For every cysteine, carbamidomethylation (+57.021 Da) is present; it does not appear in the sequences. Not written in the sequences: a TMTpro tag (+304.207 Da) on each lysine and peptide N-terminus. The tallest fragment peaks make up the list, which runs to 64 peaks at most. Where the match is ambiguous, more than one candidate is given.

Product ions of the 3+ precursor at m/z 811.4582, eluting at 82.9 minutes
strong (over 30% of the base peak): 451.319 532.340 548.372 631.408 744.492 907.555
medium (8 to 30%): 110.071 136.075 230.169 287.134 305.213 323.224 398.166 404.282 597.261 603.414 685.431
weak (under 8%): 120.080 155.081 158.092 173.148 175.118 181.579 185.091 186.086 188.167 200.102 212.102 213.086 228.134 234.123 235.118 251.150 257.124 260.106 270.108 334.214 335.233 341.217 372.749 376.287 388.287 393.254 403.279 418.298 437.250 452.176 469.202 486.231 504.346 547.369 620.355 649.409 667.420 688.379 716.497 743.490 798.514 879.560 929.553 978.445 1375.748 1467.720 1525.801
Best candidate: VQVLYPDGQAQMIHPK, high
Modified residues: only the fixed ones
Calculated monoisotopic mass: 2431.3543 Da
Precursor error: -0.6 ppm
Share of listed intensity explained: 81%
Bonds covered: 11 of 15
From protein: Integrator complex subunit 4 (Ints4, Q8CIM8)
Protein positions: 864-879
Taxon: Mus musculus
Observed mass: 2431.353 Da
Stretches of unproven order: P6-A10
Ion assignments: 110.071 -> imm(H), 136.075 -> imm(Y), 158.092 -> GQ-28 internal, 185.091 -> PD-28 internal, 186.086 -> GQ internal, 200.102 -> QA internal, 213.086 -> PD internal, 228.134 -> QV internal, 235.118 -> HP internal, 251.150 -> IH internal, 257.124 -> GQA internal, 260.106 -> QM internal, 270.108 -> PDG internal, 305.213 -> whole tag, 341.217 -> QVL internal, 376.287 -> a1, 398.166 -> PDGQ internal, 404.282 -> b1, 451.319 -> y1, 469.202 -> PDGQA internal, 504.346 -> a2, 532.340 -> b2, 548.372 -> y2, 597.261 -> PDGQAQ internal, 603.414 -> a3, 631.408 -> b3, 667.420 -> y3-18, 685.431 -> y3, 716.497 -> a4, 744.492 -> b4, 798.514 -> y4, 879.560 -> a5, 907.555 -> b5, 929.553 -> y5, 1375.748 -> b10, 1525.801 -> y11

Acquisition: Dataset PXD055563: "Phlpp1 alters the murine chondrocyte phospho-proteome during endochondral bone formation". organism=Mus musculus. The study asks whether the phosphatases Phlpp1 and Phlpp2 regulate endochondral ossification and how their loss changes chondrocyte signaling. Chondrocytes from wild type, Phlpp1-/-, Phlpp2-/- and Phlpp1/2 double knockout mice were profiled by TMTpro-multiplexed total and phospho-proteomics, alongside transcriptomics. The peptides come from proteins digested with trypsin. Source instrument: Orbitrap Fusion Lumos.